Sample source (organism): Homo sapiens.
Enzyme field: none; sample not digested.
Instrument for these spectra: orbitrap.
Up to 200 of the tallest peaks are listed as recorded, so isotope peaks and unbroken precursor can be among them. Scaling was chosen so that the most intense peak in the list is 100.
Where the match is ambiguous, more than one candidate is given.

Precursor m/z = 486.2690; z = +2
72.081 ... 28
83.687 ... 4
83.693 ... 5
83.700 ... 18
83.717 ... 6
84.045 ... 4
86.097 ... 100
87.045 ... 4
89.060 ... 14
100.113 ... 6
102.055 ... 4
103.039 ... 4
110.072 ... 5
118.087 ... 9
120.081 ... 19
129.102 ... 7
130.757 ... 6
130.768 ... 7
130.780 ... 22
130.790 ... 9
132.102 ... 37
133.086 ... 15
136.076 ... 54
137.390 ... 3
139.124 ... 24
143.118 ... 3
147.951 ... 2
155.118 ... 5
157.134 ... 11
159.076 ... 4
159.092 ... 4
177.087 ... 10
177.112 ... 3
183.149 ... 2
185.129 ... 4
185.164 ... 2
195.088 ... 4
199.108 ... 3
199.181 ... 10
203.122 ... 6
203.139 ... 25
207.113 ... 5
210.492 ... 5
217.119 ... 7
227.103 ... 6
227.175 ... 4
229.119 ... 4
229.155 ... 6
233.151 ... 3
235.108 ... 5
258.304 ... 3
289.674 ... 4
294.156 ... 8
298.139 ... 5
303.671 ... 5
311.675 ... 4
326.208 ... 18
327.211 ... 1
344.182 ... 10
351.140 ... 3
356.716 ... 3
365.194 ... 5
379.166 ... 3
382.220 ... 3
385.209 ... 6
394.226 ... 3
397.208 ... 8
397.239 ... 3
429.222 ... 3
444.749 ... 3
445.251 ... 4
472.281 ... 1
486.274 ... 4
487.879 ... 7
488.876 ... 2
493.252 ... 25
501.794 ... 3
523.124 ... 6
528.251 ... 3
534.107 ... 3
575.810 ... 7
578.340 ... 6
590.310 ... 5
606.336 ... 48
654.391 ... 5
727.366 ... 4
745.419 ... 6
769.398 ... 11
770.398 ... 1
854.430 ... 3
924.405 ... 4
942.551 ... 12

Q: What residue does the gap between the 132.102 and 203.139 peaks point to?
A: The match is alanine (A): gap 71.037, residue mass 71.037.

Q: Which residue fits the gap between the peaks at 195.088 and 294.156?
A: gap=99.068; residue=valine (V); residue mass=99.068

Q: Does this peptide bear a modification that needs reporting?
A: No reportable modification.

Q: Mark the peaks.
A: Imm-L/I = 86.10 | Imm-Y = 136.08 | b6 = 606.34 | y1 = 132.10 | Imm-V = 72.08 | b5 = 493.25 | y2 = 203.14 | b7 = 769.40 | b3 = 294.16 | a6 = 578.34 | b4 = 365.19 | int(YA) = 235.11 | b6++ = 303.67 | int(YA-CO) = 207.11 | Imm-H = 110.07 | b2 = 195.09 | y2-H2O = 185.13 | Imm-Q-NH3 = 84.05 | b7 M+1 = 770.40

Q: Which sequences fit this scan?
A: GHVAQIYAI (confidence 99%)

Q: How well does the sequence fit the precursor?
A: The mass error is -0.2 ppm, as the calculated m/z is 486.2691.

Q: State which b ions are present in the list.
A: b2, b3, b4, b5, b6 and b7.